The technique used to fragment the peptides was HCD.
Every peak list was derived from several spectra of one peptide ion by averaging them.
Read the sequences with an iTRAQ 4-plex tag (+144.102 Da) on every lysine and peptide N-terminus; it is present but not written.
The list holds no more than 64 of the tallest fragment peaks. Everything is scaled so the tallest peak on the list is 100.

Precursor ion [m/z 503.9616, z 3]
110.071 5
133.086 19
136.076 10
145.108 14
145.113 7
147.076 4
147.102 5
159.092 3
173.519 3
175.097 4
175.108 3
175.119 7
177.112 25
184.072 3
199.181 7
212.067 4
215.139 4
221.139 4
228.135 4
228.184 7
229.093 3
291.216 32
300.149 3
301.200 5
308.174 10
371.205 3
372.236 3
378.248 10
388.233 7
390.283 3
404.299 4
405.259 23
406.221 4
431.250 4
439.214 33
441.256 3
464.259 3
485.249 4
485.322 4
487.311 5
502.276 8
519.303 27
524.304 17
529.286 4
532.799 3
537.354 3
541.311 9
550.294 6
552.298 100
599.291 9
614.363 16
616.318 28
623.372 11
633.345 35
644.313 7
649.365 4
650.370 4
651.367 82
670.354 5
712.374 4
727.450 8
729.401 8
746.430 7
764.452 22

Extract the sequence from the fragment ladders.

The 3+ precursor at m/z 503.9616 corresponds to a neutral mass of 1508.863 Da.

Series: y; read from: C-terminus; start: water plus a proton (19.018):
y1 291.216: +272.198 = K(+144.10)
y2 405.259: +114.043 = N
y3 519.303: +114.044 = N
y4 633.345: +114.042 = N
y5 746.430: +113.085 = L/I
The whole peptide (MH+) lies 763.44 above the last y ion, matching unidentified residues

b ions, from the N-terminus, starting at a proton (1.007):
b1 308.174: +307.167 = Y with the terminal +144.10
b2 439.214: +131.040 = M
b3 552.298: +113.084 = L/I
b4 651.367: +99.069 = V
b5 764.452: +113.085 = L/I

Peptide match YMLVLINNNK; calc. mass 1508.863 Da. The ladders do not distinguish L from I.

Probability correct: 0.99
Peak annotations: immonium Y = 136.076, cleaved tag = 145.108, internal IN = 228.135, internal NN = 229.093, y1 = 291.216, b1 = 308.174, y2-NH3 = 388.233, y2 = 405.259, b2 = 439.214, y3-NH3 = 502.276, y3 = 519.303, a3 = 524.304, b3 = 552.298, y4-NH3 = 616.318, a4 = 623.372, y4 = 633.345, b4 = 651.367, y5-NH3 = 729.401, y5 = 746.430, b5 = 764.452